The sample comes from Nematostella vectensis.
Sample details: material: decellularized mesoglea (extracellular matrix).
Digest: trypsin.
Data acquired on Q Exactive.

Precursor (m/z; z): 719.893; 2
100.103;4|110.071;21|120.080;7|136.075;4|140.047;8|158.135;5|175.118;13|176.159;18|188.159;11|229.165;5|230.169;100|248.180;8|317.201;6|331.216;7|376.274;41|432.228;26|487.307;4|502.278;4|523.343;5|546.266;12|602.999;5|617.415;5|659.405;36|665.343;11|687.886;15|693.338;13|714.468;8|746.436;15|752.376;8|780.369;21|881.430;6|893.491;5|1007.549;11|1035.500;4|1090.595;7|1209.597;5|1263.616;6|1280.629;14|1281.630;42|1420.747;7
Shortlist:
#1 [+229.1629]-SDNFSPWK[+229.1629] - 0.99
Calculated mass: 1437.7658 Da
Matched intensity: 55%
Bonds covered: 6 of 7
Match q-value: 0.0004
Protein match: non-specific serine/threonine protein kinase (NEMVEDRAFT_v1g232710, A7S521)
Organism: Nematostella vectensis
Precursor neutral mass: 1437.771 Da
Stretches of unproven order: P6-W7
Peak identities:
imm. F 120.080
tag ion 230.169
b1 317.201
y1 376.274
b2 432.228
b3 546.266
y3 659.405
a4 665.343
b4 693.338
y4 746.436
a5 752.376
b5 780.369
y6 1007.549